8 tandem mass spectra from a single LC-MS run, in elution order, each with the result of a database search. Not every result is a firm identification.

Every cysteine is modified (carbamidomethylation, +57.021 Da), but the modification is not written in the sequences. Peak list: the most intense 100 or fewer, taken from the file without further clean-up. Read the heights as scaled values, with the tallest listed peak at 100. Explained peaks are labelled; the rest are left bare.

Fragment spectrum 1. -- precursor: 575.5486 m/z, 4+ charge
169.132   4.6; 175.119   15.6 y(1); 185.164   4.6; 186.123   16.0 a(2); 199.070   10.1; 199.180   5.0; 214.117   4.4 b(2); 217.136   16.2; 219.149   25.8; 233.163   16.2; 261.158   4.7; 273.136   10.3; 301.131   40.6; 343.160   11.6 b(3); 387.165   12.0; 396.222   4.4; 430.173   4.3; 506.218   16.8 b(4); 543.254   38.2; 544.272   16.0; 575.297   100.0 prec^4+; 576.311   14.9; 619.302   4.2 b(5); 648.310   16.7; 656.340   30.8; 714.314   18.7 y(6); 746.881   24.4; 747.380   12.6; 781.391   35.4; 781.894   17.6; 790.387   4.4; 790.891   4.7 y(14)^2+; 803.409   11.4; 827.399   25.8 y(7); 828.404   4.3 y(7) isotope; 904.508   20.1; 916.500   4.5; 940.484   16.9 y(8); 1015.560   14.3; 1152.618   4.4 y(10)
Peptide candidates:
1. NVEYIVQDGQVLLIDEHTGR with an M+1 precursor	near certain
Explained intensity: 37%; Bond coverage: 10 of 19

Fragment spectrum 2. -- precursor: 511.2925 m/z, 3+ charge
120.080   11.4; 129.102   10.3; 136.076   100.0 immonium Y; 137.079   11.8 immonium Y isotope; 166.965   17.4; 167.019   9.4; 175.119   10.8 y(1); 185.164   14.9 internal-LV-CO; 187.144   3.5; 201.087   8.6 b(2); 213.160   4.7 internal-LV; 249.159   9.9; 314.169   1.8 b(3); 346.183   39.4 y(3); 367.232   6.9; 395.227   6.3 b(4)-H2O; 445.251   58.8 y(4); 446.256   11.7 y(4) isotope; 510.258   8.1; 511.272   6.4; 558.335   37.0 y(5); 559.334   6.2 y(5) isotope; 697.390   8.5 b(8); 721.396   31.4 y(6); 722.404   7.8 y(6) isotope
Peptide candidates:
1. EALVVGGALYIVGNR with an M+1 precursor	near certain
Explained intensity: 81%; Bond coverage: 8 of 14

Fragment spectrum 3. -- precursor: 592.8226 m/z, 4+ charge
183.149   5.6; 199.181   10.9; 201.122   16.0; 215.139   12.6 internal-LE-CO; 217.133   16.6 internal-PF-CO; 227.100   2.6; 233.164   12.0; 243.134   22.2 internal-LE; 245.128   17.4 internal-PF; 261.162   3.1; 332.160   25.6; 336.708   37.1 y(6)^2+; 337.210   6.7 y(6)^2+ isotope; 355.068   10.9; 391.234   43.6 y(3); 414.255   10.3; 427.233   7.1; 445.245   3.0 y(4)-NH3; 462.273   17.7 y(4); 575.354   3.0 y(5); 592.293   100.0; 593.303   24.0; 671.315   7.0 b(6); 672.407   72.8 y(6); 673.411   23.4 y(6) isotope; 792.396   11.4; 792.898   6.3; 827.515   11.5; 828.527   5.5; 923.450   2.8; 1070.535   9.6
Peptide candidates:
1. SAFHDLKLEALNGGELPLAPFK with an M+1 precursor	toss-up
2. SAFHDLKLEALN(+0.98)GGELPLAPFK	long shot

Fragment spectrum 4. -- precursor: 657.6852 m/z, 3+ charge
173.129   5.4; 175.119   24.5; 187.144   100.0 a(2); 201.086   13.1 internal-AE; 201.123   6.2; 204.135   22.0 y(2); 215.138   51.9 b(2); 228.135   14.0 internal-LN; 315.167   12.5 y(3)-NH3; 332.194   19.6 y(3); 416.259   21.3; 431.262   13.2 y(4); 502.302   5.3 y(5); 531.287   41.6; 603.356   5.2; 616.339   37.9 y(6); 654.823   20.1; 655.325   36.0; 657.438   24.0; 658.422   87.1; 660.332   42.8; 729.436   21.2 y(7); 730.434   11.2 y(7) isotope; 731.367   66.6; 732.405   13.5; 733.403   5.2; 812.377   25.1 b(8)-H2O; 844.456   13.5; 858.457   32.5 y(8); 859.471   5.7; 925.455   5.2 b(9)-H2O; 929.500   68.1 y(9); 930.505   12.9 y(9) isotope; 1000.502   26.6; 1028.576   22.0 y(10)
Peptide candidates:
1. TLAENEATIVAELNAVQGK	likely
2. ALTENEATIVAELNAVQGK	long shot

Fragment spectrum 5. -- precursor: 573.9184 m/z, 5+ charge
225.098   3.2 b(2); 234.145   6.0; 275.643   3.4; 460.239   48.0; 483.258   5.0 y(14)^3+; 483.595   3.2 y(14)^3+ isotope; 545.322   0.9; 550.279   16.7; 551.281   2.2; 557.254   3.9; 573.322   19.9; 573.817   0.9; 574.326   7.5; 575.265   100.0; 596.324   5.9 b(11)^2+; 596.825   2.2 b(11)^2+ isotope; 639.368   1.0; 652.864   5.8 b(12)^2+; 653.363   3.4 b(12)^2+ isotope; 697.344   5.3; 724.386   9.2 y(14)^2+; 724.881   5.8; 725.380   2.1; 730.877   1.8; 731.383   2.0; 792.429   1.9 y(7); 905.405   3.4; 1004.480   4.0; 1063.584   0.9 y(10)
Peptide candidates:
1. SHLGTDEKPLLIIPGMVATVDIMTGKK with an M+1 precursor	toss-up

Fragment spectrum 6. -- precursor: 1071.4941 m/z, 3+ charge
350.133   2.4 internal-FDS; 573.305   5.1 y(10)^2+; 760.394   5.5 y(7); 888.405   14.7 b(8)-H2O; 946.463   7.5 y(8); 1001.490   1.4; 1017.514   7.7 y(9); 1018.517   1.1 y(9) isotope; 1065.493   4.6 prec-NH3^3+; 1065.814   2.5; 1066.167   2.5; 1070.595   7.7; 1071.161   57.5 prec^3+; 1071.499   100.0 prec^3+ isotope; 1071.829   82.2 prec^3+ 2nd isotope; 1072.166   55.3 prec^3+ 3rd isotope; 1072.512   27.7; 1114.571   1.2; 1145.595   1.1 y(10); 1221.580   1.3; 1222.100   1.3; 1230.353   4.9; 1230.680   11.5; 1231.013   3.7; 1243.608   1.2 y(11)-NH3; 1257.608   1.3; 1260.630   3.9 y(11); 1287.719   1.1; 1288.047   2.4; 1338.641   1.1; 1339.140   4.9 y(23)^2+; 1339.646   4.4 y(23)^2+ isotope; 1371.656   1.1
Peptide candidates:
1. KGFDSLEEADELEEDMLDKAWGLEAQSR with an M+1 precursor	toss-up

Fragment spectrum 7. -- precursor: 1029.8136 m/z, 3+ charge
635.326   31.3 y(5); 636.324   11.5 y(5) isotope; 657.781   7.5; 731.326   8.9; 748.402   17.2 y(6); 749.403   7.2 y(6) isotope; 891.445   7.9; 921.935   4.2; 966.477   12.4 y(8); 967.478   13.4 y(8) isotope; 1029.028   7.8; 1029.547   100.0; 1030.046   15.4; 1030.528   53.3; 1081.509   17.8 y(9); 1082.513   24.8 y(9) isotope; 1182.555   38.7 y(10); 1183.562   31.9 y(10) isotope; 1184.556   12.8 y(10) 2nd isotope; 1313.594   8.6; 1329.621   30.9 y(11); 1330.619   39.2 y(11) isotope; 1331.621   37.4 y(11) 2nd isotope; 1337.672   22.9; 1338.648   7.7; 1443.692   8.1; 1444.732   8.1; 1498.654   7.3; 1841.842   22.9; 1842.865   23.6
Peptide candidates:
1. KDGATSSLEGN(+0.98)GGASFYLFTDSMINQFAR with an M+2 precursor	toss-up

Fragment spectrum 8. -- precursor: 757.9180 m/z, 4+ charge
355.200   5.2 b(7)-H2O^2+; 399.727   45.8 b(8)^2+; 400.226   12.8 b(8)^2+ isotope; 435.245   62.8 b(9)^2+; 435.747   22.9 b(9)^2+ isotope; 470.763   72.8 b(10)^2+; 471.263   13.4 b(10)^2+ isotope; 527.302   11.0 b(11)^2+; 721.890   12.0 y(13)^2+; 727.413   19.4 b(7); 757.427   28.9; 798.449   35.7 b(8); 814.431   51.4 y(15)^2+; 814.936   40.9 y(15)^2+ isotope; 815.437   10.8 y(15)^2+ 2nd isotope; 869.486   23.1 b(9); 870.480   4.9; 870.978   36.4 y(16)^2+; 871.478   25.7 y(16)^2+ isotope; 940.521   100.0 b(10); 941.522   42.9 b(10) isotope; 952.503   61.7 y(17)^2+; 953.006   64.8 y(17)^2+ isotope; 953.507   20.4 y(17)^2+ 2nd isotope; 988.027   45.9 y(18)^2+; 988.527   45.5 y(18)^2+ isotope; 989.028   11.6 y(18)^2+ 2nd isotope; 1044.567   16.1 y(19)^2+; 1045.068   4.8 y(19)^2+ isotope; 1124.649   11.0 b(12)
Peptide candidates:
1. RIEAVTGAAALAYLNAAEEQVKEAAQLVK with an M+1 precursor	likely
2. RIEAVTGAAALAYLNAAEEQLKEAANLVK with an M+1 precursor	long shot
3. RIEAVTGAAALAYLNGAEEQLKEAAQLVK with an M+1 precursor	long shot

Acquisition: The specimen is from Pseudomonas putida KT2440. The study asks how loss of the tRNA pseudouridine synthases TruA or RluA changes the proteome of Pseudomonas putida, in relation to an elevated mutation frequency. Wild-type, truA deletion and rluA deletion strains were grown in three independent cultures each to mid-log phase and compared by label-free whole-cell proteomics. Sample conditions: strain: PaW85 (KT2440 isogenic); material: whole cells; genotype: rluA deletion; medium: M9 glucose + casamino acids; time: mid-log phase. The proteins underwent trypsin digestion. Instrument | LTQ Orbitrap XL.